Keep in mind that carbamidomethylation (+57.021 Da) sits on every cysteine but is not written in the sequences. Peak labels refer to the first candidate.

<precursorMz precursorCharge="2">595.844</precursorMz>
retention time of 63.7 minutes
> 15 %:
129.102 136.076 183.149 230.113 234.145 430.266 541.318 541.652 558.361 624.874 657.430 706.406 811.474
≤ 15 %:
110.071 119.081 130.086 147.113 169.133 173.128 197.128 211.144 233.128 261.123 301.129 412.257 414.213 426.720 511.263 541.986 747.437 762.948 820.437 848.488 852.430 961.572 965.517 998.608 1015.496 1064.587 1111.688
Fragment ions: y1 +K at 147.11 | y6 at 747.44 | y7 +T at 848.49 | y8 +I at 961.57 | b2 +TQ at 230.11 | y1-H2O at 129.10 | y1-NH3 at 130.09 | Imm-Y at 136.08
Candidates:
1) TQITVYLQPK: 0.90
Formula: C55H91N13O16; Monoisotopic mass: 1189.6707 Da; Matched intensity: 34%; Bond coverage: 4 of 9; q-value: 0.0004; Residues the ladder does not order: T1-Q2, V5-P9

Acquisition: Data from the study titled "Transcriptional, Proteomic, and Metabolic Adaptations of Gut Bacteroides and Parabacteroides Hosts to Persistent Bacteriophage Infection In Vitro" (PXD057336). Proteins were proteolysed with trypsin. The measurements used Orbitrap Exploris 480 as the mass spectrometer and HCD for fragmentation.